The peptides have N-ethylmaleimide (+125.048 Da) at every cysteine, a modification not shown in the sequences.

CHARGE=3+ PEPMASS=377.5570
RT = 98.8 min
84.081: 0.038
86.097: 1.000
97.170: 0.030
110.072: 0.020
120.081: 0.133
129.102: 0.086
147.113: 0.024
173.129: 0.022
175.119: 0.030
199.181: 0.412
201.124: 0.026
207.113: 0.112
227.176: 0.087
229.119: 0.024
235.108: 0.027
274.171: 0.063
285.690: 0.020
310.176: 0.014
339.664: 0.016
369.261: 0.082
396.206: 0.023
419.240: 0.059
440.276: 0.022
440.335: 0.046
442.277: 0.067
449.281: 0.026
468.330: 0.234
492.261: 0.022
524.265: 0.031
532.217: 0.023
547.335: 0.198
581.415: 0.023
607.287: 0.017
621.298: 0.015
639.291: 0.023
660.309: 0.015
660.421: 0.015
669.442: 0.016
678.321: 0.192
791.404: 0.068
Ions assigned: immonium K-NH3 (84.081), immonium L/I (86.097), immonium H (110.072), y1-H2O (129.102), y1 (147.113), a2 (199.181), b2 (227.176), y2 (310.176), y6^2 (339.664), y7^2 (396.206), y5 (621.298), y6-H2O (660.309), y6 (678.321), y7 (791.404)
Sequence: LILLGSSHYK
Certainty: 0.99
Modifications: none
Molecular formula: C53H87N13O14
Monoisotopic mass: 1129.6495 Da
Mass error: -0.3 ppm
Intensity explained: 59%
Backbone bonds with an ion: 6 of 9
Species: Drosophila melanogaster
Measured neutral mass: 1129.649 Da
Another precursor seems to contribute: RLVVLPFRK (3+), giving b3 (369.261), b4 (468.330), y4 (547.335), b5 (581.415), y5 (660.421)

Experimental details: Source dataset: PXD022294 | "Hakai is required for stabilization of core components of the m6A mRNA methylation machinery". Sample from Drosophila melanogaster. The sample: strain: S2R+; material: cells; genotype: control knockdown (lacZ dsRNA). Digestion enzyme: trypsin. Mass spectrometer Q Exactive Plus, fragmentation HCD.